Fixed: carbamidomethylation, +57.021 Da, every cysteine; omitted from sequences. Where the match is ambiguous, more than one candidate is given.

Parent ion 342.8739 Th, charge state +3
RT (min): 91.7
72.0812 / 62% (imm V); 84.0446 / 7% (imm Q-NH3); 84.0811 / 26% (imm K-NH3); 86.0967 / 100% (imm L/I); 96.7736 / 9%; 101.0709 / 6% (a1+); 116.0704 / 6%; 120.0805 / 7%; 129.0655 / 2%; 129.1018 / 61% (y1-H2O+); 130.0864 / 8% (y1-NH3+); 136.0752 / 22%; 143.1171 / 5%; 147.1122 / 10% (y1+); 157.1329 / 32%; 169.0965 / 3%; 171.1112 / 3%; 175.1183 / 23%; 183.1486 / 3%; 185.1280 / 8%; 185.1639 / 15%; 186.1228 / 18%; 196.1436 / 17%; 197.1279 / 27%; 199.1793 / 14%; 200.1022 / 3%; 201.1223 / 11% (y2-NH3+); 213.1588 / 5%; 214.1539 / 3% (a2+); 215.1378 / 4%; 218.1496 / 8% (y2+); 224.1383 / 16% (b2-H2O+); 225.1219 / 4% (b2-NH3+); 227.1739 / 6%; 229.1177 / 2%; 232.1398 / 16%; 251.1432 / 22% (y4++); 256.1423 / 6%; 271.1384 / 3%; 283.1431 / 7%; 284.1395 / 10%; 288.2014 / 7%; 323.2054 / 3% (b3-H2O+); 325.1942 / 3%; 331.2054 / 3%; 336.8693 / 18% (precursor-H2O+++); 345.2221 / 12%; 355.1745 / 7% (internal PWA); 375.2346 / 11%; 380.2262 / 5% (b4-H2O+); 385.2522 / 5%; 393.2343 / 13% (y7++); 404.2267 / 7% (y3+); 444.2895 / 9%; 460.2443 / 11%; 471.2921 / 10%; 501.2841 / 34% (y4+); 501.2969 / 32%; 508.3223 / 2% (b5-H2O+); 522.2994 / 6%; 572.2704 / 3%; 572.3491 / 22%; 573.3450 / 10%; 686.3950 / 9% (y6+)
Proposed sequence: QLVGKPWAK
How sure: 99%
Modifications: none
Share of listed intensity explained: 51%

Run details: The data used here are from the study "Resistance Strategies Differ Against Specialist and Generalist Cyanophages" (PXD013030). Conditions of this sample: organism: Synechococcus; treatment: cyanophage infection. The peptides result from digestion with trypsin. Precursors were fragmented using HCD; instrument: Q Exactive.